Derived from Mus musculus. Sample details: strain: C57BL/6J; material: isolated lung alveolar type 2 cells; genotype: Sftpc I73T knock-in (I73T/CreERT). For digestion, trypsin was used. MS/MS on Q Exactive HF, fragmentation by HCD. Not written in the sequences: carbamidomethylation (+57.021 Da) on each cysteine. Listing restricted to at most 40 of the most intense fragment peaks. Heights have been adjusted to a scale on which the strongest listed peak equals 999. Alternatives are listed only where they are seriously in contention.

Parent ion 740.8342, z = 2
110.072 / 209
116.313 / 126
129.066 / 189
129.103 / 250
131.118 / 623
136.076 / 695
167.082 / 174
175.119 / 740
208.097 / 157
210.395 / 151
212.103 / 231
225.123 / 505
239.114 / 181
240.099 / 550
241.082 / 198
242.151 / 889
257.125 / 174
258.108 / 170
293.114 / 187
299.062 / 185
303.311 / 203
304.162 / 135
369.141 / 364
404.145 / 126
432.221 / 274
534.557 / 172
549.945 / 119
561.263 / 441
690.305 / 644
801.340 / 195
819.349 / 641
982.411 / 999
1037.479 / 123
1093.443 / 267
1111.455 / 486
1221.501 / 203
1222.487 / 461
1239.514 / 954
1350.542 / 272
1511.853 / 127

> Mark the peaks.
  136.076 immonium Y
  175.119 y1
  225.123 b2-NH3
  240.099 int QE-H2O
  242.151 b2
  257.125 int QQ
  258.108 int QE
  293.114 int EY
  304.162 y2
  432.221 y3
  561.263 y4
  690.305 y5
  801.340 y6-H2O
  819.349 y6
  982.411 y7
  1093.443 y8-H2O
  1111.455 y8
  1221.501 y9-H2O
  1222.487 y9-NH3
  1239.514 y9
  1350.542 y10-NH3

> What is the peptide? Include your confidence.
IQQEYEEEQER (high)

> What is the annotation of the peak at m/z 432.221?
m/z 432.221 corresponds to y3, i.e. the last 3 residues (QER), charge 1+.